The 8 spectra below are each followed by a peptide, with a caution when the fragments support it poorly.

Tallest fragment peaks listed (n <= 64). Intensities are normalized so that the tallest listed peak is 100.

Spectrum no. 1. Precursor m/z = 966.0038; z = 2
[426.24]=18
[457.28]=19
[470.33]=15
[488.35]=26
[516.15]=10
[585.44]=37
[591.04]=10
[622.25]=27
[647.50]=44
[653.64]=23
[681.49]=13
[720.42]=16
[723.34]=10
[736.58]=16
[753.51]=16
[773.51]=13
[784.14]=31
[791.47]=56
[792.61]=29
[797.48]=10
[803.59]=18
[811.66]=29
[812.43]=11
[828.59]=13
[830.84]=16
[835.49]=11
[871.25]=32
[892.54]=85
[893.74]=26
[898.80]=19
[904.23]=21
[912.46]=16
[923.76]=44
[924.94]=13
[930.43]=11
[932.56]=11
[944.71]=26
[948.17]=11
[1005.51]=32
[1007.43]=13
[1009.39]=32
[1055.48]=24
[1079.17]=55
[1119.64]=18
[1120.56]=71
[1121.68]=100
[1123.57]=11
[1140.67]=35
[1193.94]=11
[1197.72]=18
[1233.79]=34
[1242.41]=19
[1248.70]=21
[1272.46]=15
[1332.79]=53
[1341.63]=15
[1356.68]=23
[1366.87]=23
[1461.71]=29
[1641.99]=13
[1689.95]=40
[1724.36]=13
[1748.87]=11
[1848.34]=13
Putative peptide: IQDIEVIDITGSGN[Deamidated]NTLK, 0.50; alternatively IQDIEVIDITGSGNN[Deamidated]TLK, 0.45
Positional isomers that this scan does not fully resolve.
Identified fragments for the first candidate:
| m/z | ion |
|---|---|
| 892.54 | y9+ |
| 1120.56 | y11+ |
| 791.47 | y8+ |
| 1332.79 | y13+ |
| 647.50 | y6+ |
| 1689.95 | y16+ |
| 1140.67 | b10+ |
| 1233.79 | y12+ |
| 1005.51 | y10+ |
| 792.61 | y8+ isotope |
| 811.66 | b7+ |
| 1461.71 | y14+ |
| 457.28 | y4-H2O+ |
| 1197.72 | b11+ |
| 470.33 | b4+ |
| 1341.63 | b13+ |
| 681.49 | b6-NH3+ |
| 773.51 | y8-H2O+ |
| 1123.57 | b10-NH3+ |

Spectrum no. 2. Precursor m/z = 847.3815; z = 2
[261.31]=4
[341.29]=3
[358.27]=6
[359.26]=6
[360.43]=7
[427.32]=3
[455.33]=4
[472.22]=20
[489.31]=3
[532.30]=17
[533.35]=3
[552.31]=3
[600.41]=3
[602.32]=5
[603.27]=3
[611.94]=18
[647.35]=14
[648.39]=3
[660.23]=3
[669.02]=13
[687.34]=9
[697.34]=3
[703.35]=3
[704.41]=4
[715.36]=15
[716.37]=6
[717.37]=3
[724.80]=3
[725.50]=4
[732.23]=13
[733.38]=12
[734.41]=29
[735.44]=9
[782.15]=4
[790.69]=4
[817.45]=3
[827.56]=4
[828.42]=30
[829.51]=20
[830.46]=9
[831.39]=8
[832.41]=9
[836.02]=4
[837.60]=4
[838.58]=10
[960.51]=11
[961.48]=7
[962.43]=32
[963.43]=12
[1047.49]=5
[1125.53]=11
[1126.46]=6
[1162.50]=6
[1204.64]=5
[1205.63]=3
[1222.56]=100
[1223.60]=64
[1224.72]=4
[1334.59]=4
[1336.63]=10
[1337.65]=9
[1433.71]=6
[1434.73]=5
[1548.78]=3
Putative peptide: LDENPYIDSN[Deamidated]GDVNK, 0.99
PTMs: deamidation on N10; Monoisotopic mass: 1692.7479 Da; Error: +0.3 ppm; Order taken from the database: L1-E3, I7-D8, G11-D12, N14-K15
Identified fragments:
| m/z | ion |
|---|---|
| 1222.56 | y11+ |
| 1223.60 | y11+ isotope |
| 962.43 | y9+ |
| 828.42 | b7-NH3+ |
| 734.41 | y7+ |
| 829.51 | b7-NH3+ isotope |
| 472.22 | b4+ |
| 611.94 | y11++ |
| 532.30 | y5+ |
| 715.36 | b6-NH3+ |
| 647.35 | y6+ |
| 732.23 | b6+ |
| 669.02 | y12++ |
| 963.43 | y9+ isotope |
| 1125.53 | y10+ |
| 960.51 | b8+ |
| 838.58 | precursor-H2O++ |
| 1336.63 | y12+ |
| 735.44 | y7+ isotope |
| 1337.65 | y12+ isotope |
| 832.41 | y8-NH3+ |
| 961.48 | b8+ isotope |
| 1162.50 | b10+ |
| 1126.46 | y10+ isotope |
| 358.27 | b3+ |
| 1433.71 | b13+ |
| 1047.49 | b9+ |
| 1434.73 | b13+ isotope |
| 1204.64 | y11-H2O+ |
| 455.33 | b4-NH3+ |
| 827.56 | b7-H2O+ |
| 704.41 | a6+ |
| 261.31 | y2+ |
| 1334.59 | b12+ |
| 648.39 | y6+ isotope |
| 817.45 | a7+ |
| 552.31 | b5-NH3+ |
| 533.35 | y5+ isotope |

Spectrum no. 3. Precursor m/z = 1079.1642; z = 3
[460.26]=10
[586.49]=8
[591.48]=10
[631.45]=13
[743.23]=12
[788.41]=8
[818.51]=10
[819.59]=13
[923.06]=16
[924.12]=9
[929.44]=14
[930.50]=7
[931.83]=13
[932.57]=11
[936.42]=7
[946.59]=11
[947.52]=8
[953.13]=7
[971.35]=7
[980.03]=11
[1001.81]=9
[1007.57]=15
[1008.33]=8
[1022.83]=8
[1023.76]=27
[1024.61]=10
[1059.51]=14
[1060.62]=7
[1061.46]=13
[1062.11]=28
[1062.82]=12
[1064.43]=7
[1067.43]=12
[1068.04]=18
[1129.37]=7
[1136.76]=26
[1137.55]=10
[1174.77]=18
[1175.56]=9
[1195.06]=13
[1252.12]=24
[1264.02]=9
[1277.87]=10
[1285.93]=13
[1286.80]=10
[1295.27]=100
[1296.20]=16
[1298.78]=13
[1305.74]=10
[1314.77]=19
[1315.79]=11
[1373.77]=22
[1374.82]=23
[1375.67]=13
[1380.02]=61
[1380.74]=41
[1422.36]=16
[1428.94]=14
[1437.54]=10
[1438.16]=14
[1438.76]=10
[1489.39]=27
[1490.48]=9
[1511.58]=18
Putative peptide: QSFDGISNDNLSSHASSN[Deamidated]GGSLLQNITDNNK, 0.80
Identified fragments:
| m/z | ion |
|---|---|
| 1380.02 | y27++ |
| 1136.76 | y22++ or b23-H2O++ |
| 1373.77 | y13+ or b27++ |
| 1422.36 | b28-H2O++ |
| 923.06 | b18-H2O++ |
| 1007.57 | y29+++ |
| 929.44 | y8-NH3+ |
| 1059.51 | y9+ |
| 1061.46 | b10-NH3+ |
| 931.83 | b18++ |
| 946.59 | y8+ |
| 818.51 | y7+ |
| 1437.54 | y28++ |
| 460.26 | b4-H2O+ |
| 591.48 | y5+ |
| 788.41 | y15++ |
| 947.52 | y8+ isotope |
| 930.50 | y8-NH3+ isotope |
| 1060.62 | y9+ isotope |

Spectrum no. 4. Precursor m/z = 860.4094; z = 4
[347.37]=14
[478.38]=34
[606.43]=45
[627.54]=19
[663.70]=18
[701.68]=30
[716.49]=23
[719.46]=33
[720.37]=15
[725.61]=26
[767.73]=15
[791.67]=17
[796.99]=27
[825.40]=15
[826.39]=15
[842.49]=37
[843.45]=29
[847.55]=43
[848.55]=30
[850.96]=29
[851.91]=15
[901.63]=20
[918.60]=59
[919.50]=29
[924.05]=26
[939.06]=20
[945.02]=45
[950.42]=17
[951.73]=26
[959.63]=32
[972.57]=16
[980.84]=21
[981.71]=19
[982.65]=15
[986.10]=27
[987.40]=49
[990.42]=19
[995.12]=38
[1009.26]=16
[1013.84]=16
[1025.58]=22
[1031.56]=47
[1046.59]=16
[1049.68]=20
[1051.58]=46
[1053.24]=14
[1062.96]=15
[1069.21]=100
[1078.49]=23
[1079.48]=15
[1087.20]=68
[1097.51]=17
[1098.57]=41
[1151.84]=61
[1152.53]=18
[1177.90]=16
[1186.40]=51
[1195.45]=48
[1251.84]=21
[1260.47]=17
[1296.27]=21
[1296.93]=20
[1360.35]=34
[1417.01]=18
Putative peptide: AEEAMANAEGEKDISATQAALAESMAQLQMISK isolated at M+1, 0.40; alternatively AEEAMAN[Deamidated]AEGEKDISATQAALAESMAQLQMISK, 0.10; alternatively AEEAMANAEGEKDISATQAALAESMAQ[Deamidated]LQMISK, 0.05; alternatively AEEAMANAEGEKDISATQ[Deamidated]AALAESMAQLQMISK, 0.05
Identified fragments for the first candidate:
| m/z | ion |
|---|---|
| 1087.20 | b22++ |
| 1151.84 | b23++ |
| 918.60 | y8+ |
| 1195.45 | b24++ |
| 1051.58 | b21++ |
| 606.43 | y5+ |
| 847.55 | y7+ |
| 995.12 | b20++ |
| 478.38 | y4+ |
| 1360.35 | b27++ |
| 719.46 | y6+ |
| 959.63 | b19++ |
| 848.55 | y7+ isotope |
| 850.96 | b17-H2O++ |
| 919.50 | y8+ isotope |
| 986.10 | b20-H2O++ |
| 725.61 | y13++ |
| 924.05 | b18++ |
| 1296.27 | b26++ |
| 1251.84 | b25-H2O++ |
| 1049.68 | y9+ |
| 990.42 | y19++ |
| 1417.01 | b28++ |
| 1046.59 | y20++ |
| 720.37 | y6+ isotope |
| 347.37 | y3+ |

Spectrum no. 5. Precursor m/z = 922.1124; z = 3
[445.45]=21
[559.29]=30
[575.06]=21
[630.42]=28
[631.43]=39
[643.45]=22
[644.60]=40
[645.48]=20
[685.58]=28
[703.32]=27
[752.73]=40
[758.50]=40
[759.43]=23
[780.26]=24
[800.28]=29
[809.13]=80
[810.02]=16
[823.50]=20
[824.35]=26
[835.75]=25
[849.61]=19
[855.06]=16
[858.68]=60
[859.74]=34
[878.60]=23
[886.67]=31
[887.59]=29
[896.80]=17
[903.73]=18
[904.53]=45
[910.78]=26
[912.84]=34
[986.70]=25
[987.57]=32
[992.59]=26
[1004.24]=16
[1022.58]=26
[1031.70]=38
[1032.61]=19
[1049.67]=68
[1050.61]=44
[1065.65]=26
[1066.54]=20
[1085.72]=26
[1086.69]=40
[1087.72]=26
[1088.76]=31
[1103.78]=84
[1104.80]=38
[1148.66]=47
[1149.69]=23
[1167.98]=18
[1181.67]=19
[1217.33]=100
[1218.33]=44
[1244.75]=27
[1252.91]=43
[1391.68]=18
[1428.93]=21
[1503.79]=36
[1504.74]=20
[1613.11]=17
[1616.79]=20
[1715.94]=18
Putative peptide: SVSSAGDVN[Deamidated]GDGLDDLIVGAYQANLANK, 0.80
Identified fragments:
| m/z | ion |
|---|---|
| 1217.33 | b25++ |
| 1103.78 | b23++ |
| 809.13 | b17++ |
| 1049.67 | y10+ |
| 858.68 | b18++ |
| 1148.66 | y11+ |
| 1050.61 | y10+ isotope |
| 1252.91 | b26++ |
| 758.50 | y7+ |
| 752.73 | b16++ |
| 631.43 | y12++ |
| 1031.70 | y20++ |
| 1503.79 | b16+ |
| 559.29 | y5+ |
| 630.42 | y6+ |
| 703.32 | b8+ |
| 1244.75 | y12-NH3+ |
| 992.59 | y9+ |
| 1022.58 | y20-H2O++ |
| 759.43 | y7+ isotope |
| 1149.69 | y11+ isotope |
| 575.06 | y11++ |
| 445.45 | y4+ |
| 1616.79 | b17+ |
| 1504.74 | b16+ isotope |
| 849.61 | b18-H2O++ |
| 1715.94 | b18+ |
| 1004.24 | b21++ |

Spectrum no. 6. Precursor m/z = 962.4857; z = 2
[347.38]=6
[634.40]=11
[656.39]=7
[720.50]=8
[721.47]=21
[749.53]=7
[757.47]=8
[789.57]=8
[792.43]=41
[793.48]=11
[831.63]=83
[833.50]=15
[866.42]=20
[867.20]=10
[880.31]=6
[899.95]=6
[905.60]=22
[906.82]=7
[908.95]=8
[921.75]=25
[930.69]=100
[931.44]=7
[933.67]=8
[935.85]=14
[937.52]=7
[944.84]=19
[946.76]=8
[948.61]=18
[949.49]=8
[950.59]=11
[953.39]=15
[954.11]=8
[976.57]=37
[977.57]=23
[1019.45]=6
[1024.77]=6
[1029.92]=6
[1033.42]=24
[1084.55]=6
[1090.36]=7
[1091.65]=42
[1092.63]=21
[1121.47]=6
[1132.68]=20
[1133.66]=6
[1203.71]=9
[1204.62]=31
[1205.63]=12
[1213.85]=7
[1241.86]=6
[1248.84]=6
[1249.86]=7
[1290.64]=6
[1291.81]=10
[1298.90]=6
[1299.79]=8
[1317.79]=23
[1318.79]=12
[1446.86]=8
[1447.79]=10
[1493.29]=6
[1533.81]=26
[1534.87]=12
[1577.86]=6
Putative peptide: M[Oxidation]N[Deamidated]KSELIDAIASATDLSK, 0.95
PTMs: oxidation on M1 and deamidation on N2; Monoisotopic mass: 1922.9507 Da; Error: +3.2 ppm; Order taken from the database: M1-N2, A13-D15, L16-K18
Identified fragments:
| m/z | ion |
|---|---|
| 831.63 | y16++ |
| 1091.65 | y11+ |
| 792.43 | y8+ |
| 976.57 | y10+ |
| 1204.62 | y12+ |
| 1533.81 | y15+ |
| 977.57 | y10+ isotope |
| 1317.79 | y13+ |
| 905.60 | y9+ |
| 721.47 | y7+ |
| 1092.63 | y11+ isotope |
| 1132.68 | b10+ |
| 948.61 | b8+ |
| 833.50 | b7+ |
| 953.39 | precursor-H2O++ |
| 1205.63 | y12+ isotope |
| 1534.87 | y15+ isotope |
| 1318.79 | y13+ isotope |
| 793.48 | y8+ isotope |
| 634.40 | y6+ |
| 1203.71 | b11+ |
| 949.49 | b8+ isotope |
| 1446.86 | y14+ |
| 720.50 | b6+ |
| 789.57 | b15++ |
| 1299.79 | y13-H2O+ |
| 931.44 | b8-NH3+ |
| 347.38 | y3+ |
| 1577.86 | b15+ |
| 1290.64 | b12+ |
| 1019.45 | b9+ |
| 1133.66 | b10+ isotope |

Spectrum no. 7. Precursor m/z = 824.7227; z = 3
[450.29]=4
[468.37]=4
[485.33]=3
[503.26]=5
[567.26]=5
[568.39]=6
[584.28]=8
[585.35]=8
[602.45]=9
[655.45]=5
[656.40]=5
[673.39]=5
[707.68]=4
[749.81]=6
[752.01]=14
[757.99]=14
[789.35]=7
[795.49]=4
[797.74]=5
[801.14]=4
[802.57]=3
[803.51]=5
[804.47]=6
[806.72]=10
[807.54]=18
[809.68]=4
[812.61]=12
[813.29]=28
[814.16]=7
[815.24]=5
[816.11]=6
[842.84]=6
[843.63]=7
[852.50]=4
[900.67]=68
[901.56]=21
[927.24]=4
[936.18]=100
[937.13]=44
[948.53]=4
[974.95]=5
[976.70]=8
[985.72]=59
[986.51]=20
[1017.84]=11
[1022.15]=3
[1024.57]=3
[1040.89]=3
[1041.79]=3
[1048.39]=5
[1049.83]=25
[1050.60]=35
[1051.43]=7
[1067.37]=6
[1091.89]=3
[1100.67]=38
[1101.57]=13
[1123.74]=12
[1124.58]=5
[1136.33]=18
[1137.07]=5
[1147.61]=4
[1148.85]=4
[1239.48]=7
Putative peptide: SNATEVAN[Deamidated]GITYDIYSHASASTAK, 0.90
PTMs: deamidation on N8; Monoisotopic mass: 2471.1452 Da; Error: +0.4 ppm; Order taken from the database: S1-N2, N8-Y15, S16-K24
Identified fragments:
| m/z | ion |
|---|---|
| 936.18 | y18++ |
| 900.67 | y17++ |
| 985.72 | y19++ |
| 1100.67 | y21++ |
| 1049.83 | y20++ |
| 1136.33 | y22++ |
| 807.54 | b15++ |
| 757.99 | y14++ or y22+++ |
| 602.45 | b6+ |
| 976.70 | y19-H2O++ |
| 585.35 | b6-NH3+ |
| 584.28 | b6-H2O+ |
| 673.39 | b7+ |
| 503.26 | b5+ |

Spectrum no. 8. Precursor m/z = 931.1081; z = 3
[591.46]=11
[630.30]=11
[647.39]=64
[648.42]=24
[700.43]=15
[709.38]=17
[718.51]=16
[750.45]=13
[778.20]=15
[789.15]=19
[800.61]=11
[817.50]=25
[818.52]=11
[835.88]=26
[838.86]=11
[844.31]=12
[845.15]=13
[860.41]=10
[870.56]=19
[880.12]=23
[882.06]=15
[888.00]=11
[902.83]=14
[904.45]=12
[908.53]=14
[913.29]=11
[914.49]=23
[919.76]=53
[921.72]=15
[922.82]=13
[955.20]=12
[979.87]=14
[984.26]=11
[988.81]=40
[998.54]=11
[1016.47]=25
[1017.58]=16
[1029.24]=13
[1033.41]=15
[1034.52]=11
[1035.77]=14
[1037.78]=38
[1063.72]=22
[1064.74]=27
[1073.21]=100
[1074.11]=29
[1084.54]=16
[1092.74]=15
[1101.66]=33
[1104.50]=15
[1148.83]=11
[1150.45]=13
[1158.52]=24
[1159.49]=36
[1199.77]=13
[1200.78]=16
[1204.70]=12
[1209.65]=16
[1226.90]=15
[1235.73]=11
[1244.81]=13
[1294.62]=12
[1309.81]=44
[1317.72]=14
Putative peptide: TM[Oxidation]QTTVHDN[Deamidated]DTVTIIATDVAGNTAER, 0.50; alternatively TM[Oxidation]Q[Deamidated]TTVHDNDTVTIIATDVAGNTAER, 0.30
Positional isomers that this scan does not fully resolve.
Identified fragments for the first candidate:
| m/z | ion |
|---|---|
| 1073.21 | b20++ |
| 647.39 | y6+ |
| 1037.78 | b19++ |
| 1101.66 | b21++ |
| 817.50 | y8+ |
| 648.42 | y6+ isotope |
| 1158.52 | b22++ |
| 880.12 | b16++ |
| 914.49 | y9-H2O+ |
| 718.51 | y7+ |
| 1033.41 | y10+ |
| 700.43 | y7-H2O+ |
| 1104.50 | y11+ |
| 1244.81 | b24++ |
| 1034.52 | y10+ isotope |
| 818.52 | y8+ isotope |

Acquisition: The study covers Bathymodiolus thermophilus and Bathymodiolus azoricus. Sample details: material: gill tissue. Cleaved with trypsin. Fragments were measured at unit resolution, so match them within 0.5 m/z.